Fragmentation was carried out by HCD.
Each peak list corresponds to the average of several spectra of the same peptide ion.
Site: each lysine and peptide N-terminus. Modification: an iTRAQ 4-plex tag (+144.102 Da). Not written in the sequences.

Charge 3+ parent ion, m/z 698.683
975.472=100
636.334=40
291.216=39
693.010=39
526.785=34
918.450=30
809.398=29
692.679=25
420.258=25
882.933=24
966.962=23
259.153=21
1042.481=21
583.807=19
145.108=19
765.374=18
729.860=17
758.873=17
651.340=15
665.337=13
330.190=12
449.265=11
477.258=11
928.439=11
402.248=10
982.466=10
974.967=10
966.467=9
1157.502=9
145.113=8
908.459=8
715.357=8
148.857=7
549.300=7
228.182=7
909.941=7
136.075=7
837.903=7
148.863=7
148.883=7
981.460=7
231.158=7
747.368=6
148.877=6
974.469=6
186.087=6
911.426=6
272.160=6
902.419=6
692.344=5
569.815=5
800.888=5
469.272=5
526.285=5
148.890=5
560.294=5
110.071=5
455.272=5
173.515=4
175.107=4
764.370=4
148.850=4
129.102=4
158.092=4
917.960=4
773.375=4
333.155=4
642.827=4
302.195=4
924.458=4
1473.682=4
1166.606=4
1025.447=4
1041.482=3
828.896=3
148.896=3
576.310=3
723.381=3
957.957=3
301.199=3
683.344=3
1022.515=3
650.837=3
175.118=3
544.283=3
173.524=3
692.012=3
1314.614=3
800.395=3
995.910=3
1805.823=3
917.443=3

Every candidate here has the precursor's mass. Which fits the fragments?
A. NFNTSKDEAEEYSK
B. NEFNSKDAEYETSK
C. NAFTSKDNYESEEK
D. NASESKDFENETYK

NAFTSKDNYESEEK, labeled C. How many b and y ions match? 5 for A, 5 for B, 25 for C and 6 for D.

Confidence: firm, 99%
Assigned peaks:
- imm Y, 136.075
- whole tag, 145.108
- a1, 231.158
- b1, 259.153
- y1, 291.216
- a2, 302.195
- b2, 330.190
- y2-18, 402.248
- y2, 420.258
- a3, 449.265
- b6(2+), 469.272
- b3, 477.258
- b7(2+), 526.785
- y3, 549.300
- b4-18, 560.294
- TSKD internal, 576.310
- b8(2+), 583.807
- y4, 636.334
- b5, 665.337
- prec-18(3+), 692.679
- prec-17(3+), 693.010
- y9(2+), 715.357
- b10(2+), 729.860
- y5-18, 747.368
- y10(2+), 758.873
- b11-18(2+), 764.370
- y5, 765.374
- b11(2+), 773.375
- y11-18(2+), 800.395
- y11-17(2+), 800.888
- y11(2+), 809.398
- b12-18(2+), 828.896
- b12(2+), 837.903
- y12(2+), 882.933
- b13(2+), 902.419
- y13-17(2+), 909.941
- y13(2+), 918.450
- y6, 928.439
- y7-17, 1025.447
- y7, 1042.481
- y8, 1157.502
- b8, 1166.606